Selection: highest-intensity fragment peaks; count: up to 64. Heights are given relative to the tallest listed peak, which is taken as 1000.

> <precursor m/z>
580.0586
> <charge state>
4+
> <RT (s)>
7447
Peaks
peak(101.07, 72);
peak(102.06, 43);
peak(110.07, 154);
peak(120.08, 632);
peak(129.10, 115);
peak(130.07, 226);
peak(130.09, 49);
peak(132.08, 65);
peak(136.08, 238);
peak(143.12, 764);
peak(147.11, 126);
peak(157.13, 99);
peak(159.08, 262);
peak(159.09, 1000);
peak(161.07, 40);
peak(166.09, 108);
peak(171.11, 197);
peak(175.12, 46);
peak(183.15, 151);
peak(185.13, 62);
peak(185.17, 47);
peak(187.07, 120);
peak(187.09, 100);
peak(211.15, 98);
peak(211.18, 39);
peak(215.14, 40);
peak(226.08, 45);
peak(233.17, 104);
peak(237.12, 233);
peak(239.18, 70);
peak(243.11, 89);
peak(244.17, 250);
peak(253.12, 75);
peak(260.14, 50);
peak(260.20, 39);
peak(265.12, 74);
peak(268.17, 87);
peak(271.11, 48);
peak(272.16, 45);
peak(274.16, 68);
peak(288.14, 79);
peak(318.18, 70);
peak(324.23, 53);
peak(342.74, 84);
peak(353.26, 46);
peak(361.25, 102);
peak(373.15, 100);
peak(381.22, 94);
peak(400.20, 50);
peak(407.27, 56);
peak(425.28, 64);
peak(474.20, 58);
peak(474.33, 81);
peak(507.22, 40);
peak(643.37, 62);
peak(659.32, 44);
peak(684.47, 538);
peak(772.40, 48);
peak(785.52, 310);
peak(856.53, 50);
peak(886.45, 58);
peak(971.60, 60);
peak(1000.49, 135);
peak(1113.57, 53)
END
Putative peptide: GITYNQPLGLFINNEYVHPK
Posterior probability: 90%
PTMs: none
Error: +6.5 ppm
Explained intensity: 38%
Bond coverage: 8 of 19
Protein match: Aldehyde dehydrogenase (NAD(P)(+)) (ALD5, A0A1D8PGT5)
Protein positions: 17-36
Protein's organism: Candida albicans
Observed mass: 2316.205 Da
Residues whose order the peaks leave open: G1-I2, Y4-F11, E15-H18
Peak assignments:
m/z 101.07: imm(Q)
m/z 102.06: imm(E)
m/z 110.07: imm(H)
m/z 120.08: imm(F)
m/z 129.10: y1-H2O
m/z 130.09: y1-NH3
m/z 136.08: imm(Y)
m/z 143.12: a2
m/z 147.11: y1
m/z 171.11: b2
m/z 244.17: y2
m/z 268.17: int PLG
m/z 272.16: b3
m/z 318.18: int GLF
m/z 400.20: int YVH
m/z 507.22: int TYNQ
m/z 659.32: b6-H2O
m/z 772.40: y6
m/z 886.45: y7
m/z 1000.49: y8
m/z 1113.57: y9
Another precursor seems to contribute: DAWTPILTLK/2 at m/z 579.34, with b2 187.07, y2 260.20, y3 361.25, b3 373.15, b4 474.20, y4 474.33, y6 684.47, y7 785.52, y8 971.60

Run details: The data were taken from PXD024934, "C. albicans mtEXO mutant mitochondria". The sample originates from Candida albicans. Recorded for this sample: material: isolated mitochondria; extract: FASP trypsin digest. Digested with trypsin. Mass spectrometer LTQ Orbitrap Elite, fragmentation HCD.